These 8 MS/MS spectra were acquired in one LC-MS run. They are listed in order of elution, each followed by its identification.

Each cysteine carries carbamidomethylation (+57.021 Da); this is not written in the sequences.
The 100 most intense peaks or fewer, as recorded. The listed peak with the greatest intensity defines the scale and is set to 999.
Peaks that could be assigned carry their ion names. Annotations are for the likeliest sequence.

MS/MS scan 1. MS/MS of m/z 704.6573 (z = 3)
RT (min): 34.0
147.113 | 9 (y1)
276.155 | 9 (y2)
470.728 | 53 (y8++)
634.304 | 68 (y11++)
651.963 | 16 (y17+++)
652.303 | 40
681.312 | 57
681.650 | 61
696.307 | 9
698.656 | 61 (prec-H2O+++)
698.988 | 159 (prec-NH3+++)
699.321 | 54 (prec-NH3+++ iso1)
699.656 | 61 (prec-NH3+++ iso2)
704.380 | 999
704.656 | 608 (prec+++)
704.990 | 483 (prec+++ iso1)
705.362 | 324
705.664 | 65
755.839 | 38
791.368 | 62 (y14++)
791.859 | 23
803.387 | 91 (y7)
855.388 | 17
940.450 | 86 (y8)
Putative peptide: ASEDKAQDAQQHAEQAQEK (0.90)
Precursor mass error: -0.7 ppm
Protein: Lipoprotein (PP_5661, A0A140FWL3)
Order not fixed by the main ion series: A1-S2, E3-K5, A6-D8, A9-Q11, A13-Q17

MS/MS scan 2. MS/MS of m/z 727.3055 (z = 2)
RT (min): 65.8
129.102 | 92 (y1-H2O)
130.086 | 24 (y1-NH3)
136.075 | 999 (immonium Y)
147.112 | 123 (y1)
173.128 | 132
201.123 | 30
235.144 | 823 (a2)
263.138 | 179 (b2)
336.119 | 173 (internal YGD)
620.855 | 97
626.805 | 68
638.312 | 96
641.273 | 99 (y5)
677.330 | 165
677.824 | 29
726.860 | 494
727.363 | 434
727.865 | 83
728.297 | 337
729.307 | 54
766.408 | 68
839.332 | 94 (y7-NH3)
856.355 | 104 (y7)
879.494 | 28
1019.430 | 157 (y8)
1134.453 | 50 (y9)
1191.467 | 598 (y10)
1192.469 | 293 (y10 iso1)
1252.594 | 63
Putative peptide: VYGDYQSGNCYK (0.99)
Precursor mass error: -1.1 ppm
Protein: Glutathione S-transferase family protein (PP_1821, Q88LV6)
Order not fixed by the main ion series: V1-Y2, Q6-S7, G8-Y11

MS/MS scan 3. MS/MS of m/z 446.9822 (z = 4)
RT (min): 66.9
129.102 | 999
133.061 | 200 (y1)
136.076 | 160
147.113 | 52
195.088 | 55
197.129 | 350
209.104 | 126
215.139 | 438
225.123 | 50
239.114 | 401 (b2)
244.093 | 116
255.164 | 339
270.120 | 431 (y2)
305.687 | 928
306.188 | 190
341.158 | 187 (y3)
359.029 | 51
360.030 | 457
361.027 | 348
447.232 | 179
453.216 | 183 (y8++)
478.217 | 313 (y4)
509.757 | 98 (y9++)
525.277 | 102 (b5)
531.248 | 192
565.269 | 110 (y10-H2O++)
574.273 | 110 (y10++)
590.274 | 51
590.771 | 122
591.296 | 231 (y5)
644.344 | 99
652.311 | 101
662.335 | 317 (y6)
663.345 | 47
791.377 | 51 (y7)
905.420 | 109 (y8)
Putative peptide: THKSAIELNEALHAHN (0.99)
Precursor mass error: +1.8 ppm
Protein: 2,3,4,5-tetrahydropyridine-2,6-dicarboxylate N-succinyltransferase (dapD, Q88MP1)
Order not fixed by the main ion series: T1-H2, K3-A5

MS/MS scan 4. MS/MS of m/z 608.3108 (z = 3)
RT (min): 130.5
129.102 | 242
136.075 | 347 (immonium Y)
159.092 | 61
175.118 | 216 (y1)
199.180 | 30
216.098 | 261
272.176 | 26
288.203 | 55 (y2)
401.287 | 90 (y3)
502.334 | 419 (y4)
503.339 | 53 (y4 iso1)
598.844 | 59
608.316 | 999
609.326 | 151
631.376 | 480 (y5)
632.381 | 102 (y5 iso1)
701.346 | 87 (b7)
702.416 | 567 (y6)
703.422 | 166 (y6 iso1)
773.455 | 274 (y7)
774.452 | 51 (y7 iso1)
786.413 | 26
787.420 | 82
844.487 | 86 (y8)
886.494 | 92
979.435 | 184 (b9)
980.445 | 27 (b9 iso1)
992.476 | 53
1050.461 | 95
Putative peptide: AKLADSDYDAAAETIIR (0.98)
Precursor mass error: -0.2 ppm
Protein: TetR family transcriptional regulator (PP_4295, Q88F05)
Order not fixed by the main ion series: A1-D7, Y8-D9

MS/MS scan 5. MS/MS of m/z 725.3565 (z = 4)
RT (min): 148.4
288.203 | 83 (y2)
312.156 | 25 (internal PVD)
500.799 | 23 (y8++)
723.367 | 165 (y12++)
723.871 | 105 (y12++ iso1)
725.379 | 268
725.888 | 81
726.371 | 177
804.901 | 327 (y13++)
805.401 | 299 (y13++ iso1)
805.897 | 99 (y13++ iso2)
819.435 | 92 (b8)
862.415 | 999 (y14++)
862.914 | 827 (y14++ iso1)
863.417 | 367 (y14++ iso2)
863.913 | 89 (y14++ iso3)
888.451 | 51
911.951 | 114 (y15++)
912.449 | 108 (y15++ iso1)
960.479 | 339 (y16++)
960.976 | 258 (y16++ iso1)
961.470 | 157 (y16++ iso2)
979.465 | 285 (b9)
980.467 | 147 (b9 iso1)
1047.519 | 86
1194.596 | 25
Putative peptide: TPGVHVIDCPVDYSENDRILNSELR (0.90)
Precursor mass error: -0.3 ppm
Protein: Acetolactate synthase (PP_1157, Q877U6)
Order not fixed by the main ion series: T1-D8, S14-D17, R18-E23, L24-R25

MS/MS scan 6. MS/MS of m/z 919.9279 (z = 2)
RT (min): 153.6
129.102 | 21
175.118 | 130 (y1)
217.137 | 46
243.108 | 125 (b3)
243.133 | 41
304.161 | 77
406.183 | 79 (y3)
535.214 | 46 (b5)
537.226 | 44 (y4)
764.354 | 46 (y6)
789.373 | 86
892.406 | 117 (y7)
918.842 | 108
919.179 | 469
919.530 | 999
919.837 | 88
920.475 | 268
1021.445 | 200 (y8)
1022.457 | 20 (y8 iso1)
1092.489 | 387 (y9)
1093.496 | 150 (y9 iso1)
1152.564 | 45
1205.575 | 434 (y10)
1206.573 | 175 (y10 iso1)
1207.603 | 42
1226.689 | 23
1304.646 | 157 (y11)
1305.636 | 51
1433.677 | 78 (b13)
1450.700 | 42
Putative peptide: GGQYEVLAEQNLMCAR (0.99)
Precursor mass error: -2.1 ppm
Protein: Molybdopterin synthase sulfur carrier subunit (moaD, Q88NB9)
Order not fixed by the main ion series: G1-Q3, Y4-E5, N11-L12, C14-A15

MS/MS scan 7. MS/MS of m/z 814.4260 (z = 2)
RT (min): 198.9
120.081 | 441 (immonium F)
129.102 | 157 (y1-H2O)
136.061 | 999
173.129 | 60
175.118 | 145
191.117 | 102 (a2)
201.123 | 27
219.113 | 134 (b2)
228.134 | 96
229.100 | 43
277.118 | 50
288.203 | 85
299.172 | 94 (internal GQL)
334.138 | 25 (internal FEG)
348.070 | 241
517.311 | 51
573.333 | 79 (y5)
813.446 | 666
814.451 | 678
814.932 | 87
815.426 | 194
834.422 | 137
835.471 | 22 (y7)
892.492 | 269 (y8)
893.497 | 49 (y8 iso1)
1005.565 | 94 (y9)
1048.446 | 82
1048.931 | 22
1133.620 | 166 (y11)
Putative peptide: AFFEGALGYVGQLQK (0.90)
Precursor mass error: -1.9 ppm
Protein: Sulfatase domain protein (PP_2852, Q88IZ7)
Order not fixed by the main ion series: A1-F2, F3-E4, G5-A6, Y9-V10, G11-K15

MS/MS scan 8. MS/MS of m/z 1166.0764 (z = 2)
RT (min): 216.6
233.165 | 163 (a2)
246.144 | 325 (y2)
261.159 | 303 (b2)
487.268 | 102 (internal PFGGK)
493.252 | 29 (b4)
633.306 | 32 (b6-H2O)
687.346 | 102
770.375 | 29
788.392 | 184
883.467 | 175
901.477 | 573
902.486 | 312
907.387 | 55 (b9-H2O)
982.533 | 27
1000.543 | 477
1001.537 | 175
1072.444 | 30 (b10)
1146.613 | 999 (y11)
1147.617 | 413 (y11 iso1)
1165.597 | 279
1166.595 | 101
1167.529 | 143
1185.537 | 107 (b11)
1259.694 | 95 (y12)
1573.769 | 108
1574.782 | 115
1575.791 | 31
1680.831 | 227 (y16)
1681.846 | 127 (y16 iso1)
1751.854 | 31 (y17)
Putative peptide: FLMTSAGGCFLPFGGKEATIVQ (0.90)
Precursor mass error: -2.4 ppm
Protein: Uncharacterized protein (PP_2294, Q88KJ6)
Order not fixed by the main ion series: F1-L2, M3-T4, G7-F10, P12-I20, V21-Q22

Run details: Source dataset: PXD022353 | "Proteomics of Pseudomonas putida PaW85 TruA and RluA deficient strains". The sample comes from Pseudomonas putida KT2440. Sample conditions: strain: PaW85 (KT2440 isogenic); material: whole cells; genotype: wild type; medium: M9 glucose + casamino acids; time: mid-log phase. Proteins were cut into peptides with trypsin. Mass spectrometer used: LTQ Orbitrap XL.